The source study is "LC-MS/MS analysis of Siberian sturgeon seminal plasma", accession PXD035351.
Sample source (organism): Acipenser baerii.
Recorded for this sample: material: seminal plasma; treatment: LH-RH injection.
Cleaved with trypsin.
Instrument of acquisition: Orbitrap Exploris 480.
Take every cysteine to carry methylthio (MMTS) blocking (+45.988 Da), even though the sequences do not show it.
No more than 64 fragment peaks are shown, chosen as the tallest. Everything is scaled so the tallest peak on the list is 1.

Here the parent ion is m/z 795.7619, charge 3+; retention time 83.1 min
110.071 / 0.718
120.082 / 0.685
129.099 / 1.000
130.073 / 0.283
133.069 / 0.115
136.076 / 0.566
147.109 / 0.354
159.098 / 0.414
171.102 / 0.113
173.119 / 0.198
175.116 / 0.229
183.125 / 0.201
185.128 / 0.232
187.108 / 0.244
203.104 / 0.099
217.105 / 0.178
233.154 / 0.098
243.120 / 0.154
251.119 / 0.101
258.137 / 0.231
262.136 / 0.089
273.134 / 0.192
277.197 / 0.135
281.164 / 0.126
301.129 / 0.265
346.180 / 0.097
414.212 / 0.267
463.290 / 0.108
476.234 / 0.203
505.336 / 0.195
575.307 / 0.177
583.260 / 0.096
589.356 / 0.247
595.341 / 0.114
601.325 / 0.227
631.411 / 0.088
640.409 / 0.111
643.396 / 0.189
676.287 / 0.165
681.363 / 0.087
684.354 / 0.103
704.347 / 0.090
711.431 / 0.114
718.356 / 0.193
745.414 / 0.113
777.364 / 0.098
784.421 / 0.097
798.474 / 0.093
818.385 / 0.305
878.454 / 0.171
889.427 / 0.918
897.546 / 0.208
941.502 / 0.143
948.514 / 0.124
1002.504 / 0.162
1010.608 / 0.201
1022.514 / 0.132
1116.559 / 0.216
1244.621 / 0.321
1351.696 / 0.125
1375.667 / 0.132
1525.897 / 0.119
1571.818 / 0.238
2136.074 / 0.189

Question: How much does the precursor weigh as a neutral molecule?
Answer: 2384.264 Da, i.e. (m/z − 1.00728) × 3.

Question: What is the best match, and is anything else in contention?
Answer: EKLGIAVSVLMGANIANEVAEEK (prob. 98%)

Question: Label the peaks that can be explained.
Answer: [(889.43, "y8"), (1244.62, "y12"), (818.39, "y7"), (1116.56, "y10"), (897.55, "b9"), (476.23, "y4"), (1010.61, "b10"), (575.31, "y5"), (878.45, "y17-H2O(2+)"), (1002.50, "y9"), (1375.67, "y13"), (595.34, "b6-NH3"), (711.43, "b7"), (203.10, "y3(2+)"), (798.47, "b8"), (704.35, "y6")]

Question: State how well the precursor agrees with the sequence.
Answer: The m/z should be 795.7613 in theory, so the error is +0.7 ppm.